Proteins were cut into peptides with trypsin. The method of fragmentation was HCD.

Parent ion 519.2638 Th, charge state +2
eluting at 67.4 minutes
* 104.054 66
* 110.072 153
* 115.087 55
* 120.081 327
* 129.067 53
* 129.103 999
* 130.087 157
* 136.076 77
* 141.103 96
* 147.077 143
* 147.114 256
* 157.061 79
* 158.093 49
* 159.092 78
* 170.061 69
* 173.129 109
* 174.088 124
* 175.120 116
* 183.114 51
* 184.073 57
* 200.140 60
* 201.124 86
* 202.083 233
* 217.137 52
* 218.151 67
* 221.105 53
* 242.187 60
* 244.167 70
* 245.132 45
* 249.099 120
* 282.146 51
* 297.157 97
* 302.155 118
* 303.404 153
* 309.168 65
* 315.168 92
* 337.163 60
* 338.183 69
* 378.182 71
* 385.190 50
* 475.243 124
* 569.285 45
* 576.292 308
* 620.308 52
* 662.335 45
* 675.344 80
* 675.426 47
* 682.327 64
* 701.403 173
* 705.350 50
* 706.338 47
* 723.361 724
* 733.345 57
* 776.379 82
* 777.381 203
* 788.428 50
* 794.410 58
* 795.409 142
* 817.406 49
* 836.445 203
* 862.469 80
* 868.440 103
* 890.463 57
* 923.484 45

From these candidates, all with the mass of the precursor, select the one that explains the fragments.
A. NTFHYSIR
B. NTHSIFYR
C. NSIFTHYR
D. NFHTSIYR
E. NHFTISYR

Candidate C.

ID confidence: secure, 99%
Fragment matches: y5 = 723.361, immonium F = 120.081, y4 = 576.292, b2 = 202.083, y6 = 836.445, immonium H = 110.072, y3 = 475.243, a2 = 174.088, y1 = 175.120, b3-H2O = 297.157, b3 = 315.168, immonium Y = 136.076, y2 = 338.183, b2-H2O = 184.073, y5-H2O = 705.350, y1-NH3 = 158.093, y5-NH3 = 706.338, y7 = 923.484